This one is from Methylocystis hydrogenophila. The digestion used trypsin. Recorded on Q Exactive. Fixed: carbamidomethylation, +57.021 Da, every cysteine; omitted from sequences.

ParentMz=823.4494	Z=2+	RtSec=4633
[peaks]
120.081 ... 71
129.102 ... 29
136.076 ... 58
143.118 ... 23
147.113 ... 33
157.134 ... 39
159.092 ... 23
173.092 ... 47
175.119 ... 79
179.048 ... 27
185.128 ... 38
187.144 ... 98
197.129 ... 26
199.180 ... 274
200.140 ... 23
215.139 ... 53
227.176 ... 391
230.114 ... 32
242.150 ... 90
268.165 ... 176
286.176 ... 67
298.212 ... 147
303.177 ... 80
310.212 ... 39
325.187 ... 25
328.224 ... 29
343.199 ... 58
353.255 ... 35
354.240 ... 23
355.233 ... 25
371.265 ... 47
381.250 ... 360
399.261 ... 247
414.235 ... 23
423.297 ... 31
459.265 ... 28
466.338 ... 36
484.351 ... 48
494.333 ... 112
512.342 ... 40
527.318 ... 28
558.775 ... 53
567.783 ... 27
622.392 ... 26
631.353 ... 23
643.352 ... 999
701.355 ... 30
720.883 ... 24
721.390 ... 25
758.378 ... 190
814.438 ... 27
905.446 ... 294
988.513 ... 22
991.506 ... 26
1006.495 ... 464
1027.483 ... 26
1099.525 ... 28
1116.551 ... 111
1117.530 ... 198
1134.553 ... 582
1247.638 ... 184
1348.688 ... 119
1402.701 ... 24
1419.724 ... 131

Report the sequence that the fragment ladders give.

Taking the precursor at m/z 823.4494 with its charge of 2+, we get a neutral mass of 1644.884 Da.

Reading from the C-terminal end, the y series starts at water plus a proton (19.018):
y1 175.119: +156.101 = R
y ion 303.177: +128.058 = a gap (could be Q, or A + G, in either order)
y ion 459.265: +156.088 = a gap (could be R, or G + V, in either order)
y ion 643.352: +184.087 = a gap (could be P + S, in either order)
y ion 758.378: +115.026 = D
y ion 905.446: +147.068 = F
y ion 1006.495: +101.049 = T
y ion 1134.553: +128.058 = Q
y ion 1247.638: +113.085 = L/I
y ion 1348.688: +101.050 = T
y ion 1419.724: +71.036 = A
MH+ - last y ion: 226.17 = maybe L/I + L/I

In the b series, reading runs from the N-terminus and begins at a proton (1.007):
b2 227.176: +226.169 = maybe L/I + L/I
b3 298.212: +71.036 = A
b4 399.261: +101.049 = T
b5 512.342: +113.081 = L/I

These steps get as far as (226.169 Da)ATLQTFD(184.087 Da)(156.088 Da)(128.058 Da)R, leaving the gaps open. L = Leu or Ile.

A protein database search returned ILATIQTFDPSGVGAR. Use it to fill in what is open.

226.169 = IL (calculated 226.168)
184.087 = PS (calculated 184.085)
156.088 = GV (calculated 156.090)
128.058 = GA (calculated 128.059)
Total: 1644.884 Da calculated, 1644.884 Da from the precursor.

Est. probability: 0.99
Fragment annotation:
- 175.12: y1+
- 303.18: y3+
- 459.27: y5+
- 643.35: y7+
- 758.38: y8+
- 905.45: y9+
- 1006.50: y10+
- 1134.55: y11+
- 567.78: y11++
- 1247.64: y12+
- 1348.69: y13+
- 1419.72: y14+
- 227.18: b2+
- 298.21: b3+
- 399.26: b4+
- 512.34: b5+
- 1116.55: y11-H2O+
- 1117.53: y11-NH3+
- 558.78: y11-H2O++
- 1402.70: y14-NH3+
- 701.36: y14-H2O++
- 381.25: b4-H2O+
- 494.33: b5-H2O+
- 622.39: b6-H2O+
- 199.18: a2+
- 371.27: a4+
- 484.35: a5+
- 814.44: parent-H2O++
- 157.13: int(LA-CO)
- 173.09: int(AT)
- 185.13: int(LA)
- 187.14: int(TI-CO)
- 197.13: int(TI-H2O)
- 215.14: int(TI)
- 230.11: int(QT)
- 242.15: int(IQ)
- 268.17: int(LAT-H2O)
- 286.18: int(LAT)
- 325.19: int(TIQ-H2O)
- 343.20: int(TIQ)
- 414.24: int(ATIQ)
- 120.08: F immonium